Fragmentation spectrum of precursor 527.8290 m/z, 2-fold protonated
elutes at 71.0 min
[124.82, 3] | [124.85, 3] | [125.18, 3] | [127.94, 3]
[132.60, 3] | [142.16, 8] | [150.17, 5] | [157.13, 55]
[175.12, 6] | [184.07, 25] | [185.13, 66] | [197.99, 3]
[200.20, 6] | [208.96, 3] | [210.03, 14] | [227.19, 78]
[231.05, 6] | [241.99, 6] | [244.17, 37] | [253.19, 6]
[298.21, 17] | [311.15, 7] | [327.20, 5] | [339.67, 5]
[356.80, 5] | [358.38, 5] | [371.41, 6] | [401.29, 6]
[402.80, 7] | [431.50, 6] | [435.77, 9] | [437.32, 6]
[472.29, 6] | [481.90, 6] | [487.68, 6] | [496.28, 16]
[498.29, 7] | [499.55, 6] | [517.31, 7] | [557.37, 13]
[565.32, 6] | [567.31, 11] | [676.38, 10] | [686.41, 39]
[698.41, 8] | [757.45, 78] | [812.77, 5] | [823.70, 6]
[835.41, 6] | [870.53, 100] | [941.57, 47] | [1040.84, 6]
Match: IALAELSIPK, probability 99%
Modifications: none; Molecular formula: C49H87N11O14; Intensity explained: 59%; Bond coverage: 7 of 9; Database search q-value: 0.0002; Source protein: Uncharacterized protein (cbdbA1308, A0A916KNJ1); Residues: 41-50; Protein's organism: Dehalococcoides mccartyi; Observed mass: 1053.643 Da; Stretches of unproven order: L6-S7, P9-K10
Annotated peaks:
- 157.13: a2
- 185.13: b2
- 244.17: y2
- 298.21: b3
- 435.77: y8^2
- 498.29: b5
- 557.37: y5
- 686.41: y6
- 698.41: b7
- 757.45: y7
- 870.53: y8
- 941.57: y9

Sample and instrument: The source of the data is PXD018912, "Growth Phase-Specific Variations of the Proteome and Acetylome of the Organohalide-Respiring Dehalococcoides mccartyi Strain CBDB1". The material is from Dehalococcoides mccartyi CBDB1. Urea lysis with freeze/thaw and sonication, DTT/IAA, trypsin digestion, C18 desalting; acetyl-lysine peptides enriched with PTMScan antibody beads; nanoLC C18 100 min gradient, Orbitrap Fusion or Q Exactive HF, HCD data-dependent acquisition. Digested with trypsin.